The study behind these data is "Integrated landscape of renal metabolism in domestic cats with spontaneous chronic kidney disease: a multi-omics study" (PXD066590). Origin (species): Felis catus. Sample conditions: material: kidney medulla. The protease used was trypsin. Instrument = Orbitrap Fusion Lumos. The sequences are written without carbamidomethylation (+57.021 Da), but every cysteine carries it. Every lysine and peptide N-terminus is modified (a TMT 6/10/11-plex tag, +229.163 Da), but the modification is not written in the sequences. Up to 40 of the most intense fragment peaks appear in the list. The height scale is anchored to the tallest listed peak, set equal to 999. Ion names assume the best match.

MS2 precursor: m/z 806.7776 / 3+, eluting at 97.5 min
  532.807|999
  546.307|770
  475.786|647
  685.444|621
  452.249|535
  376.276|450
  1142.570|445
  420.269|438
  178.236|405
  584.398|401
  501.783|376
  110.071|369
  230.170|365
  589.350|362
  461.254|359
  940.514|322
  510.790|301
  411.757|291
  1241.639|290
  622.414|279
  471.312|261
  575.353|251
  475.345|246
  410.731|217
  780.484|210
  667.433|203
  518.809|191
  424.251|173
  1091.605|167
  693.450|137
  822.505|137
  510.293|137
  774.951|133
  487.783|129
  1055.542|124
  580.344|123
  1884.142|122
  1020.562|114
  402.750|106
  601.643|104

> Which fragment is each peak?
  376.28 y_1
  475.35 y_2
  622.41 y_3
  693.45 y_4
  780.48 y_5
  940.51 y_6
  1055.54 y_7
  1142.57 y_8
  1241.64 y_9
  471.31 b_3
  584.40 b_4
  685.44 b_5
  822.51 b_6
  411.76 b_6^2
  475.79 b_7^2
  532.81 b_8^2
  589.35 b_9^2
  667.43 b_5-H2O
  402.75 b_6-H2O^2
  580.34 b_9-H2O^2
  110.07 Imm-H
  230.17 tag ion

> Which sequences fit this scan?
GALITHQNIVSDCSAFVK
Probability correct: 99%

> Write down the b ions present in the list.
b3, b4, b5, b6, b7, b8 and b9.

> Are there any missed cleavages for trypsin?
No.

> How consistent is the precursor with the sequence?
A theoretical m/z of 806.7787 puts the error at -1.4 ppm.